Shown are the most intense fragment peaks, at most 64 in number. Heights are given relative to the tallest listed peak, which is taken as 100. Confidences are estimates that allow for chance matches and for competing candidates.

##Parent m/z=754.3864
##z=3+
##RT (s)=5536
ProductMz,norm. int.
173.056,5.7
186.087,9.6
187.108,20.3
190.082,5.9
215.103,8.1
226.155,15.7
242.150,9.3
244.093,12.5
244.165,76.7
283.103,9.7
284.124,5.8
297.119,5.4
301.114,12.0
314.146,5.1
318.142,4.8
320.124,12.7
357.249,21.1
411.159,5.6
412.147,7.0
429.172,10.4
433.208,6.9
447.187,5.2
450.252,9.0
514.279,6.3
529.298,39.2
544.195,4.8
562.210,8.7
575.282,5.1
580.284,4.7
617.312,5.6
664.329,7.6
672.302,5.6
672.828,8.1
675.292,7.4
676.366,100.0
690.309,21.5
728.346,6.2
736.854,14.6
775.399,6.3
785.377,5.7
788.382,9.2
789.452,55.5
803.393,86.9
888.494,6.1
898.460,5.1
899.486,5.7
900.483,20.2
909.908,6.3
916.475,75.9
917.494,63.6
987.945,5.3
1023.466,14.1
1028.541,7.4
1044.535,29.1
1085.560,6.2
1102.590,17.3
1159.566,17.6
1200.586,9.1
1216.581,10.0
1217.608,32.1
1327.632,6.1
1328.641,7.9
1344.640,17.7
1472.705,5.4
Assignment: KPGEYDLLQDGQQIFGDLPK
Match confidence: 0.99
Elemental formula: C102H157N25O33
Calculated mass: 2260.1376 Da
Protein: ParB/Sulfiredoxin domain-containing protein (Pden_3840, A1B8R2)
Labelled peaks:
y6	676.366
b7	803.393
y2	244.165
b8	916.475
y7	789.452
y5	529.298
y11	1217.608
b9	1044.535
b6	690.309
y3	357.249
y8-17	900.483
b12	1344.640
b10	1159.566
y10	1102.590
b2	226.155
b13(2+)	736.854
int. FGD	320.124
int. QD	244.093
int. QDG	301.114
int. QDGQ	429.172
b11	1216.581
int. GQ	186.087
int. LQ	242.150
y11-17	1200.586
y8-18(2+)	450.252
int. PGEYD	562.210
b12(2+)	672.828
y12-17	1328.641
y12-18(2+)	664.329
y9-17	1028.541
int. IFGD	433.208
y9-18(2+)	514.279
a7	775.399
b13-17(2+)	728.346
y10-17	1085.560
int. PGE	284.124
int. DG	173.056
b7-18	785.377
b6-18	672.302
b13	1472.705
int. PGEY	447.187
b8-18	898.460
int. GQQ	314.146
b5	575.282
b10(2+)	580.284

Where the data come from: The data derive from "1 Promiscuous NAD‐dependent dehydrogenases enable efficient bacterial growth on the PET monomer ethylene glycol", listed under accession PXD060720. Sample organism: Paracoccus denitrificans SD1. The proteins had been digested by trypsin. Note that the data were acquired on Orbitrap Exploris 480 with HCD fragmentation.